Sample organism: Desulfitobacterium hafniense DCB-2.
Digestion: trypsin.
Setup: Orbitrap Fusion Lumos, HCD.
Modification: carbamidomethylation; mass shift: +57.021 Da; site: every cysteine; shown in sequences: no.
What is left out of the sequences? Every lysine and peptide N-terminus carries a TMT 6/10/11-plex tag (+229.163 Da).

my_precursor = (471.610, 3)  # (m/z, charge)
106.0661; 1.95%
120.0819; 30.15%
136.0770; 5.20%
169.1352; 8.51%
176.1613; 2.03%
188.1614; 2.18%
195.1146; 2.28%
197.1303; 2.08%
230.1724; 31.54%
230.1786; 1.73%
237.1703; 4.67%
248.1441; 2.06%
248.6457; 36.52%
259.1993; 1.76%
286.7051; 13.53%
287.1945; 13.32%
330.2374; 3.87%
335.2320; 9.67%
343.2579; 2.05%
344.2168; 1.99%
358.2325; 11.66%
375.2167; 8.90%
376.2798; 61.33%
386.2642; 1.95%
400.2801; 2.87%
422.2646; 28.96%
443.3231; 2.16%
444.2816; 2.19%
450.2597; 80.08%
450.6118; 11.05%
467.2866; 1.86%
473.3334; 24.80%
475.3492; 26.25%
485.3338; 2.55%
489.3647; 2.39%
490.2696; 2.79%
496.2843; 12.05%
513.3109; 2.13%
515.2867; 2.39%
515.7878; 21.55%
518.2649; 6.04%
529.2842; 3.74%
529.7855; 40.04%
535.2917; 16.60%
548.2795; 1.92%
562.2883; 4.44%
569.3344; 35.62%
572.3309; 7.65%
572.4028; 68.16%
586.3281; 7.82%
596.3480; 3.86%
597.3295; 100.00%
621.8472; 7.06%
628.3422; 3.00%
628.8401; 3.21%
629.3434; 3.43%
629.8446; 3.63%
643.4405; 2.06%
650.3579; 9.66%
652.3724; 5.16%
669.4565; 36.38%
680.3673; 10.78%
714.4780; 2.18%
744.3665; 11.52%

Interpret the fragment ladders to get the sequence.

The neutral mass is 1411.808 Da for the 3+ precursor at m/z 471.610.

In the y series, reading runs from the C-terminus and begins at water plus a proton (19.018):
y1 376.2798: +357.2620 = K(+229.16)
y2 475.3492: +99.0694 = V
y3 572.4028: +97.0536 = P
y4 669.4565: +97.0537 = P
What remains between the final y ion and the whole peptide (MH+)? 743.36 = an unread stretch

Stepping through the b ions from the N-terminus, beginning from a proton (1.007):
b1 287.1945: +286.1872 = G with the terminal +229.16
b2 450.2597: +163.0652 = Y
b3 597.3295: +147.0698 = F
b4 744.3665: +147.0370 = M(+15.99)

Peptide matched to the spectrum: GYFM[+15.9949]PPVK, computed mass 1411.794 Da.

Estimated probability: 99%
Fragment matches:
376.2798 → y1
475.3492 → y2
572.4028 → y3
286.7051 → y3 2+
669.4565 → y4
335.2320 → y4 2+
287.1945 → b1
450.2597 → b2
597.3295 → b3
744.3665 → b4
680.3673 → b4-CH4SO
259.1993 → a1
422.2646 → a2
569.3344 → a3
169.1352 → int. PV-CO
195.1146 → int. PP
197.1303 → int. PV
120.0819 → imm(F)
136.0770 → imm(Y)
230.1724 → tag ion